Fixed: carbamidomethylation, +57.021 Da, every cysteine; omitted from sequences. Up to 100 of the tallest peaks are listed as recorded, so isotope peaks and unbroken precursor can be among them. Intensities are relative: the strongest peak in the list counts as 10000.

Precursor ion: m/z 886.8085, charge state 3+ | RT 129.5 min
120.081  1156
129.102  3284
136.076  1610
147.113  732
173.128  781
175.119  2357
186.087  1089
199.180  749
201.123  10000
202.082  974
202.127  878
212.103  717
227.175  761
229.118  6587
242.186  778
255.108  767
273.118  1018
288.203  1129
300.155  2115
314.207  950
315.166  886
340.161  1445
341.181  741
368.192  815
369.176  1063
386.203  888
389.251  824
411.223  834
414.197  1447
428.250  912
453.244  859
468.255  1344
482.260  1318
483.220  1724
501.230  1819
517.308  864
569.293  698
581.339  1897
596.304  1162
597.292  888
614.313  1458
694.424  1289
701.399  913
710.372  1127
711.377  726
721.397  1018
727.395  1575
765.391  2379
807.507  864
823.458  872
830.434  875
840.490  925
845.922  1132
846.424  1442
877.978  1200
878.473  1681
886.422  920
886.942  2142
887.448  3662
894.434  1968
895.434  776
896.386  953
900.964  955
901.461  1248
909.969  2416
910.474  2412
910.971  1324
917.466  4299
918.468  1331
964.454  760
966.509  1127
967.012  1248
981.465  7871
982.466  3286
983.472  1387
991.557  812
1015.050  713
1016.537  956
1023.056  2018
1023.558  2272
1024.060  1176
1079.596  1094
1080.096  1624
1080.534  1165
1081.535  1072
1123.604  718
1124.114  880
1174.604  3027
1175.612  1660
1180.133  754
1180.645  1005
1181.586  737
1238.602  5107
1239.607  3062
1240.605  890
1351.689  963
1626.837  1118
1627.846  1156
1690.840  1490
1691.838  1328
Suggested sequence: DIANSILIKPNQIGTVSETM[Oxidation]QTIR, 99%
Formula: C113H196N32O39S
Cleavages seen: 19 of 23
Residues the ladder does not order: D1-I2, P10-Q12, T19-M20
Peak assignments: 175.119 [y(1)]; 288.203 [y(2)]; 389.251 [y(3)]; 517.308 [y(4)]; 765.391 [y(6)]; 894.434 [y(7)]; 981.465 [y(8)]; 1080.534 [y(9)]; 1181.586 [y(10)]; 1238.602 [y(11)]; 1351.689 [y(12)]; 1690.840 [y(15)]; 845.922 [y(15)++]; 909.969 [y(16)++]; 966.509 [y(17)++]; 1023.056 [y(18)++]; 1079.596 [y(19)++]; 1180.133 [y(21)++]; 229.118 [b(2)]; 300.155 [b(3)]; 414.197 [b(4)]; 501.230 [b(5)]; 614.313 [b(6)]; 727.395 [b(7)]; 830.434 [y(7)-CH4SO]; 917.466 [y(8)-CH4SO]; 1016.537 [y(9)-CH4SO]; 1174.604 [y(11)-CH4SO]; 1626.837 [y(15)-CH4SO]; 877.978 [y(16)-CH4SO++]; 900.964 [y(16)-H2O++]; 901.461 [y(16)-NH3++]; 483.220 [b(5)-H2O]; 596.304 [b(6)-H2O]; 597.292 [b(6)-NH3]; 710.372 [b(7)-NH3]; 823.458 [b(8)-NH3]; 581.339 [b(11)-H2O++]; 201.123 [a(2)]; 386.203 [a(4)]; 186.087 [int(AN)]; 199.180 [int(IL-CO)]; 202.082 [int(NS)]; 212.103 [int(PN)]; 227.175 [int(IL)]; 242.186 [int(IK)]; 255.108 [int(ANS-H2O)]; 273.118 [int(ANS)]; 314.207 [int(SIL)]; 315.166 [int(NSI)]; 340.161 [int(PNQ)]; 428.250 [int(NSIL)]; 453.244 [int(PNQI)]; 468.255 [int(KPNQ)]; 202.127 [a(2) 13C]; 711.377 [b(7)-NH3 13C]; 846.424 [y(15)++ 13C]; 878.473 [y(16)-CH4SO++ 13C]; 895.434 [y(7) 13C]; 910.474 [y(16)++ 13C]; 910.971 [y(16)++ 13C2]; 918.468 [y(8)-CH4SO 13C]; 967.012 [y(17)++ 13C]; 982.466 [y(8) 13C]; 983.472 [y(8) 13C2]; 1023.558 [y(18)++ 13C]; 1024.060 [y(18)++ 13C2]; 1080.096 [y(19)++ 13C]; 1081.535 [y(9) 13C]; 1175.612 [y(11)-CH4SO 13C]; 1180.645 [y(21)++ 13C]; 1239.607 [y(11) 13C]; 1240.605 [y(11) 13C2]; 1627.846 [y(15)-CH4SO 13C]; 1691.838 [y(15) 13C]

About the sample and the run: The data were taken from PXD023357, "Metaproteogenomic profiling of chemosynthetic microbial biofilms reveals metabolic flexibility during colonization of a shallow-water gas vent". Experimental condition: organism: microbial mat metagenome (Epsilon- and Gammaproteobacteria); material: filamentous microbial biofilm; setting: shallow-water marine gas vent, about 3 m depth; extract: total protein, Laemmli buffer and urea, in-gel trypsin digest; method: label-free nanoLC-MS/MS, C18, Q Exactive HF, data-dependent acquisition. Enzyme used for proteolysis: trypsin.